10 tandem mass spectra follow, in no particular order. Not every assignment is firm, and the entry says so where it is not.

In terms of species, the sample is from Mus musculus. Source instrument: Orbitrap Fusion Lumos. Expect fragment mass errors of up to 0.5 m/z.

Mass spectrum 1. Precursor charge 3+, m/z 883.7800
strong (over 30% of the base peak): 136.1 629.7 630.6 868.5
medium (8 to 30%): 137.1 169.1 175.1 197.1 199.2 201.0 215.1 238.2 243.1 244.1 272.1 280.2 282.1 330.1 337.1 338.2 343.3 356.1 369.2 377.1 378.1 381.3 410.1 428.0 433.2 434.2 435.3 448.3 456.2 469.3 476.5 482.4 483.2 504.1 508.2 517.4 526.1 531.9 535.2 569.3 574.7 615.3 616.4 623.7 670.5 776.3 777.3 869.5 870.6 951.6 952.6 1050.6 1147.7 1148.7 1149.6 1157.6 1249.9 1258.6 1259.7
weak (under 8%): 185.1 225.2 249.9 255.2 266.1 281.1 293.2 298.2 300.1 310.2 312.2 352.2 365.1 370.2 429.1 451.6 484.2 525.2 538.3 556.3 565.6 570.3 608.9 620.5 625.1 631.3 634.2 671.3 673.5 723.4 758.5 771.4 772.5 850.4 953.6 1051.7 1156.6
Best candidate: ELILSSEPS[Phospho]PAVTPVT[Phospho]PTTLIAPR, moderate; alternatively ELILSSEPSPAVT[Phospho]PVT[Phospho]PTTLIAPR, very low
Ion assignments (best match): 868.5 is y8; 243.1 is b2; 1147.7 is y11-H3PO4 or y21^2; 215.1 is a2; 951.6 is y9-H3PO4; 1148.7 is y10; 343.3 is y3; 670.5 is y6; 272.1 is y2; 175.1 is y1; 569.3 is y5; 456.2 is y4; 952.6 is y9-H3PO4 M+1; 1050.6 is y10-H3PO4; 469.3 is b4; 1149.6 is y10 M+1; 1051.7 is y10-H3PO4 M+1; 225.2 is b2-H2O; 538.3 is b5-H2O; 625.1 is y12-H3PO4^2; 255.2 is y2-NH3; 772.5 is b7; 771.4 is y7; 723.4 is y13^2; 556.3 is b5; 671.3 is y6 M+1; 758.5 is y15-H3PO4^2

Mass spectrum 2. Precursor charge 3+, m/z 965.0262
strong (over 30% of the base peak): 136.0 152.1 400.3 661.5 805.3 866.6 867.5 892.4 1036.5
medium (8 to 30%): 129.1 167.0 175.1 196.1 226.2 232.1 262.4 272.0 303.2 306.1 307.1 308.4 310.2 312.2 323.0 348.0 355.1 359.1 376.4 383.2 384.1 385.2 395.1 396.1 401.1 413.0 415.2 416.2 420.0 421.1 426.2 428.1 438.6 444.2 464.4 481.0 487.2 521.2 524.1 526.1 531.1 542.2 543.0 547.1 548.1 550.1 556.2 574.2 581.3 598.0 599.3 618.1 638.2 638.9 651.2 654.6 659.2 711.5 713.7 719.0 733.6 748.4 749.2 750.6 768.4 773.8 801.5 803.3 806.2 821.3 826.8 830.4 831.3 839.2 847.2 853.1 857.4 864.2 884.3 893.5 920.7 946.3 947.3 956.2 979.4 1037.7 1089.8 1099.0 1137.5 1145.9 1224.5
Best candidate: none found

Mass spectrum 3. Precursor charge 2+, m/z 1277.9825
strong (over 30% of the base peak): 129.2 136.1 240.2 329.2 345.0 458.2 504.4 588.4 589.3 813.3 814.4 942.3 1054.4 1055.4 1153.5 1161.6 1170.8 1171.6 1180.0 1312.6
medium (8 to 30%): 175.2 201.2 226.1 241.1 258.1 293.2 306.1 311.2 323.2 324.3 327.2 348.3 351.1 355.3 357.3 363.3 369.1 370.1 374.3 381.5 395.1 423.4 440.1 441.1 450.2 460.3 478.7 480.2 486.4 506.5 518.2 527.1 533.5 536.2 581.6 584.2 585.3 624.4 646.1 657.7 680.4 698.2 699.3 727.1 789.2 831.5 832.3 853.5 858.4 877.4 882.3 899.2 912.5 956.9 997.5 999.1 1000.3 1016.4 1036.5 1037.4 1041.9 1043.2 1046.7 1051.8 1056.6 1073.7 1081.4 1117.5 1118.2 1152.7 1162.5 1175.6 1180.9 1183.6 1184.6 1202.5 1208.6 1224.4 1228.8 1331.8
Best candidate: unassigned

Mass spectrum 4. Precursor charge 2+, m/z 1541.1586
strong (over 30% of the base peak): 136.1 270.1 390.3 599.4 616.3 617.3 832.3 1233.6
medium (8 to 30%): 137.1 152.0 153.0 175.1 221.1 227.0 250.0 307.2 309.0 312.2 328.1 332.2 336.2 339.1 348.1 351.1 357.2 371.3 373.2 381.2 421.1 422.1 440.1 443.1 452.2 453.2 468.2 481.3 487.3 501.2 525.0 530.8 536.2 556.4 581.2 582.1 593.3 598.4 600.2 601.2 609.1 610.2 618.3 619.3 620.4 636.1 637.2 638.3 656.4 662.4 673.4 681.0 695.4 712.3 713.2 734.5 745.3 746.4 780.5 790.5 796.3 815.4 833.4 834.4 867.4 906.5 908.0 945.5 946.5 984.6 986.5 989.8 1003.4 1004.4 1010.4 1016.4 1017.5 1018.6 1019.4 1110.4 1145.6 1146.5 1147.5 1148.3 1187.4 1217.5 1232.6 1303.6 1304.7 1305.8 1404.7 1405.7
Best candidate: not identified

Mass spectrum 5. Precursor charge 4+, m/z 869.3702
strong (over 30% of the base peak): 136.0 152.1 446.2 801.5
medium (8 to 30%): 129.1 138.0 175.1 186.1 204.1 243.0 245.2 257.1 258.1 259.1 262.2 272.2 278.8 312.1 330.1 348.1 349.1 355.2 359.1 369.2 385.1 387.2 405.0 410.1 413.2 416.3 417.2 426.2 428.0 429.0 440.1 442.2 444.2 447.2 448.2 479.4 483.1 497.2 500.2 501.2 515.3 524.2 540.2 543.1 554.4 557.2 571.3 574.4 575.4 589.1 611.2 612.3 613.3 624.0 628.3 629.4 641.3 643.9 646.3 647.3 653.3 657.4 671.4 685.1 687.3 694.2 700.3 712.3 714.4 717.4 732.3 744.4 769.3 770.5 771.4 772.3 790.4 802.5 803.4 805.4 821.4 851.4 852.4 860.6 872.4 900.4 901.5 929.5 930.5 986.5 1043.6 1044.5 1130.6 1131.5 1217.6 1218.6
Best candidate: none found

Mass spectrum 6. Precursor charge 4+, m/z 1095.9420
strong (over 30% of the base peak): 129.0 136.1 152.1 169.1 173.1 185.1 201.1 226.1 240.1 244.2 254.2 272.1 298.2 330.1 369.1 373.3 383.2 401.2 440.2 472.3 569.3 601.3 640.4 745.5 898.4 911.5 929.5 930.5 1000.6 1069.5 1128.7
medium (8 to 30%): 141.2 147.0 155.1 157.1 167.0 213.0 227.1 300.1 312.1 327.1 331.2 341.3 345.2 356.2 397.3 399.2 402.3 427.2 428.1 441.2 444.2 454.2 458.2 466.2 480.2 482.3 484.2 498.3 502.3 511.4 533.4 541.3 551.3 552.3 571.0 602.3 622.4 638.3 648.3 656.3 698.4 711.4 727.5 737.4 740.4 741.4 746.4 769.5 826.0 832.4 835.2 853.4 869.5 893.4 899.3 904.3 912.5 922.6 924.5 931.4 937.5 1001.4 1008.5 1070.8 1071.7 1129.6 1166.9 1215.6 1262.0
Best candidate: EAAEAEPAEPSS[Phospho]PAAEAEGASASSTS[Phospho]S[Phospho]PKAEDGAAPSPSSETPK, very low; alternatively EAAEAEPAEPSS[Phospho]PAAEAEGASASS[Phospho]TSS[Phospho]PKAEDGAAPSPSSETPK, very low; alternatively EAAEAEPAEPSS[Phospho]PAAEAEGASAS[Phospho]STSS[Phospho]PKAEDGAAPSPSSETPK, very low; alternatively EAAEAEPAEPS[Phospho]S[Phospho]PAAEAEGASASSTSS[Phospho]PKAEDGAAPSPSSETPK, very low
Ion assignments (best match): 929.5 is y9; 272.1 is b3; 201.1 is b2; 745.5 is y7; 244.2 is y2 or a3; 1128.7 is y12; 930.5 is y9 M+1; 226.1 is y2-H2O; 1000.6 is y10; 401.2 is b4; 383.2 is b4-H2O; 601.3 is b6; 472.3 is b5; 898.4 is b9; 373.3 is y7^2; 254.2 is b3-H2O; 173.1 is a2; 746.4 is y7 M+1; 1129.6 is y12 M+1; 832.4 is y8; 698.4 is b7; 769.5 is b8; 454.2 is b5-H2O; 1001.4 is y10 M+1; 622.4 is y13^2; 147.0 is y1; 345.2 is y3; 602.3 is b6 M+1; 899.3 is b9 M+1; 444.2 is a5; 648.3 is y6

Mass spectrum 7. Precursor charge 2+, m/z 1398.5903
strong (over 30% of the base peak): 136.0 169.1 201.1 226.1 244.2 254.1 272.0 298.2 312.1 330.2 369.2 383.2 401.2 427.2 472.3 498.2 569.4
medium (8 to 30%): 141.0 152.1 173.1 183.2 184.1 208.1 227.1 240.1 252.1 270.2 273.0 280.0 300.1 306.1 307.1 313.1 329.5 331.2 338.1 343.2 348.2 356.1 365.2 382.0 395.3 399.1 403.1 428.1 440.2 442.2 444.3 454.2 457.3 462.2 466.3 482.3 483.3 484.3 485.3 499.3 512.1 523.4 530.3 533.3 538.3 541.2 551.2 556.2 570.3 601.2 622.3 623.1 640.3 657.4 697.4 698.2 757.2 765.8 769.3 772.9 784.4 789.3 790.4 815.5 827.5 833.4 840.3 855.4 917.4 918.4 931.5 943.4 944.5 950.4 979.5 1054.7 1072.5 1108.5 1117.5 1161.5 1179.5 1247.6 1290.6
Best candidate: EAAEAEPAEPSSPAAEAEGASASSTS[Phospho]SPK, very low; alternatively EAAEAEPAEPSSPAAEAEGASASSTSS[Phospho]PK, very low; alternatively EAAEAEPAEPSSPAAEAEGASASS[Phospho]TSSPK, very low; alternatively EAAEAEPAEPSSPAAEAEGASASST[Phospho]SSPK, very low
Ion assignments (best match): 201.1 is b2; 272.0 is b3; 383.2 is b4-H2O; 254.1 is b3-H2O; 401.2 is b4; 244.2 is y2 or a3; 226.1 is y2-H2O; 498.2 is y4; 472.3 is b5; 1161.5 is y13-H3PO4; 183.2 is b2-H2O; 331.2 is y3; 769.3 is b8; 601.2 is b6; 454.2 is b5-H2O; 173.1 is a2; 698.2 is b7; 499.3 is y4 M+1; 931.5 is y9; 1290.6 is y14-H3PO4; 833.4 is y9-H3PO4

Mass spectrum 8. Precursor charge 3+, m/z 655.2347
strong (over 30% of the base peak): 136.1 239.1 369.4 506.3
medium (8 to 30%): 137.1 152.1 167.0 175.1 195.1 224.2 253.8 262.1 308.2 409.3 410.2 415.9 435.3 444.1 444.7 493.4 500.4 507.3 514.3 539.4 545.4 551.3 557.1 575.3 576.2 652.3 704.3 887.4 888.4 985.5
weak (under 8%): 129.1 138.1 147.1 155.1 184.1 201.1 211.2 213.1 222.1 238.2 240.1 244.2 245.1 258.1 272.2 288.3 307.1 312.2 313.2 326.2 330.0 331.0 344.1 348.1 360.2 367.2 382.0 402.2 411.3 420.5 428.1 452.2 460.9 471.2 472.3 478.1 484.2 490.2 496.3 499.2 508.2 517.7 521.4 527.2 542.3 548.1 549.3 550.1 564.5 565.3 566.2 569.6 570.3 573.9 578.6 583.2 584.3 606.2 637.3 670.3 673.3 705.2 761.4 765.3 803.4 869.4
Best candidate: THSTSS[Phospho]SIGS[Phospho]GES[Phospho]PFSR, low; alternatively THSTSSS[Phospho]IGS[Phospho]GES[Phospho]PFSR, very low; alternatively THSTS[Phospho]SSIGS[Phospho]GES[Phospho]PFSR, very low; alternatively THST[Phospho]SSSIGS[Phospho]GES[Phospho]PFSR, very low
Ion assignments (best match): 506.3 is y4; 239.1 is b2; 575.3 is y5-H3PO4; 262.1 is y2; 493.4 is y9-H3PO4^2; 253.8 is y4^2; 507.3 is y4 M+1; 175.1 is y1; 409.3 is y3; 514.3 is b5; 704.3 is y6-H3PO4; 985.5 is y9-H3PO4; 308.2 is b3-H2O; 576.2 is y5-H3PO4 M+1; 670.3 is b7-H3PO4; 496.3 is b5-H2O; 326.2 is b3; 244.2 is y2-H2O; 211.2 is a2; 761.4 is y7-H3PO4; 583.2 is b6-H3PO4; 705.2 is y6-H3PO4 M+1; 542.3 is y9^2; 673.3 is y5

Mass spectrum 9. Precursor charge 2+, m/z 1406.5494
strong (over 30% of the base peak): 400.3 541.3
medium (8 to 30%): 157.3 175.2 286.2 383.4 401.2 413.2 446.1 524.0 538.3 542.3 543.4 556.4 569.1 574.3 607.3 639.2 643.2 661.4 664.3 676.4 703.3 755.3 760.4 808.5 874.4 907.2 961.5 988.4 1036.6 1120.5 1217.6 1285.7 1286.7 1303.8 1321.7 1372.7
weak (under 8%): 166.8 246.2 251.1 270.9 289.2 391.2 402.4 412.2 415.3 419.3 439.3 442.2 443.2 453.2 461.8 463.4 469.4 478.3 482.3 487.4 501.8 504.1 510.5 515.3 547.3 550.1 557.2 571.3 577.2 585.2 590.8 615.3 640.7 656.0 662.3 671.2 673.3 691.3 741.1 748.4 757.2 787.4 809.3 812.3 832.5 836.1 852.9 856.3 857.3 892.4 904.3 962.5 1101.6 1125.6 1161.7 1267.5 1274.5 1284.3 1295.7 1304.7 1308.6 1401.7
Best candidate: unknown

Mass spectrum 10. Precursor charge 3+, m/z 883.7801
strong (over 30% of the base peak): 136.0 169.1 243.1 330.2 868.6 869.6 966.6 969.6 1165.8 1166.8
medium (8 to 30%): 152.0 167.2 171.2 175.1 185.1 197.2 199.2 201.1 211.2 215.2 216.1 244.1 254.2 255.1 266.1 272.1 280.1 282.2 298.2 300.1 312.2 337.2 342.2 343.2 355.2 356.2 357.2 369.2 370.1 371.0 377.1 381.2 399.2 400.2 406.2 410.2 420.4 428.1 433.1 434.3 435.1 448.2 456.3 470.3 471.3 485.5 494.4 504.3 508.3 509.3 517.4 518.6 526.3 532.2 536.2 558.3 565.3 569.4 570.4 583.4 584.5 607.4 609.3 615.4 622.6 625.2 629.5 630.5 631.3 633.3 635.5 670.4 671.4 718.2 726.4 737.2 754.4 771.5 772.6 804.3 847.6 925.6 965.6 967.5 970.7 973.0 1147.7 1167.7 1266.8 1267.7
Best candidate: ELILS[Phospho]SEPS[Phospho]PAVTPVTPTTLIAPR, low; alternatively ELILSS[Phospho]EPS[Phospho]PAVTPVTPTTLIAPR, very low; alternatively ELILSSEPS[Phospho]PAVT[Phospho]PVTPTTLIAPR, very low
Ion assignments (best match): 868.6 is y8; 869.6 is y8 M+1; 1165.8 is y11; 969.6 is y9; 243.1 is b2; 356.2 is b3; 215.2 is a2; 970.7 is y9 M+1; 343.2 is y3; 569.4 is y5; 456.3 is y4; 272.1 is y2; 670.4 is y6; 1266.8 is y12; 485.5 is y9^2; 175.1 is y1; 771.5 is y7; 1267.7 is y12 M+1; 255.1 is y2-NH3; 254.2 is y2-H2O; 1147.7 is y21^2 or y11-H2O; 570.4 is y5 M+1